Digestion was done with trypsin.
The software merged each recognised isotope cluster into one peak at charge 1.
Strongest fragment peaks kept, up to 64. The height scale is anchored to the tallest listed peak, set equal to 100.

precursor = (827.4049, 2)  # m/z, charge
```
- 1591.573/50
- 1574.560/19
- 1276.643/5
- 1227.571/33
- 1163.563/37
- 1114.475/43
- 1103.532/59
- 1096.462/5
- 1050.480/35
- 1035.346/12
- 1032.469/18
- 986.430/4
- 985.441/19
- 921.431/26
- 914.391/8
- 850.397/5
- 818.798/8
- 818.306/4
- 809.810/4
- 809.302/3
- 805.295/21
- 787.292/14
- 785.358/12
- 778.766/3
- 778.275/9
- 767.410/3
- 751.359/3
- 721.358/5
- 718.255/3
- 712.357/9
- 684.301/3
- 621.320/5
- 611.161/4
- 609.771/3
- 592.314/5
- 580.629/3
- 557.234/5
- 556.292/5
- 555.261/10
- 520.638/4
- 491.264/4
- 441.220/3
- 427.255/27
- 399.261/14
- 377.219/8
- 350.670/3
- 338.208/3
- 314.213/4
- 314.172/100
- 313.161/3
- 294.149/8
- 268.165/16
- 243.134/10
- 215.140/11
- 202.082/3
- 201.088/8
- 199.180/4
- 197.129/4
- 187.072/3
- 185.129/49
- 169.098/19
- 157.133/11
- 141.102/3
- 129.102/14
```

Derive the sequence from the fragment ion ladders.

Precursor (2+) at m/z 827.4049: neutral mass 1652.795 Da.

The y ladder begins at 19.018 (water plus a proton) and is read from the C-terminus:
y2 294.149: +275.131 = a gap (could be F + Q, or K + M(+15.99), in either order)
y3 441.220: +147.071 = F
y4 555.261: +114.041 = N
y5 684.301: +129.040 = E
y6 785.358: +101.057 = T
y7 914.391: +129.033 = E
y8 985.441: +71.050 = A
y9 1114.475: +129.034 = E
y10 1227.571: +113.096 = L/I
From the last y ion to the intact peptide (MH+): 426.23 = a gap of unknown composition

b ladder, starting at 1.007 for a proton, read from the N-terminus:
b2 185.129: +184.122 = a gap (could be A + L/I, in either order)
b3 314.172: +129.043 = E
b4 427.255: +113.083 = L/I

Reading, N- to C-terminus: {184.122}ELLEAETENF{275.131} (unresolved stretches are given as masses). I and L are not distinguished.

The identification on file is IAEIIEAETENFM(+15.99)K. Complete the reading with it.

184.122: IA, 184.121 by calculation
275.131: M(+15.99)K, 275.130 by calculation
Calculated mass 1652.797 Da; observed 1652.795 Da.

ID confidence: confident, 99%
What each peak is:
- y1-H2O, 129.102
- a2, 157.133
- b2, 185.129
- y2, 294.149
- b3, 314.172
- y3-CH4SO, 377.219
- a4, 399.261
- b4, 427.255
- y3, 441.220
- y4-CH4SO, 491.264
- y4, 555.261
- y5, 684.301
- y6-CH4SO, 721.358
- y6, 785.358
- y7-CH4SO, 850.397
- y7, 914.391
- y8-CH4SO, 921.431
- y8, 985.441
- y9-CH4SO, 1050.480
- y9-H2O, 1096.462
- y9, 1114.475
- y10-CH4SO, 1163.563
- y10, 1227.571
- y11-CH4SO, 1276.643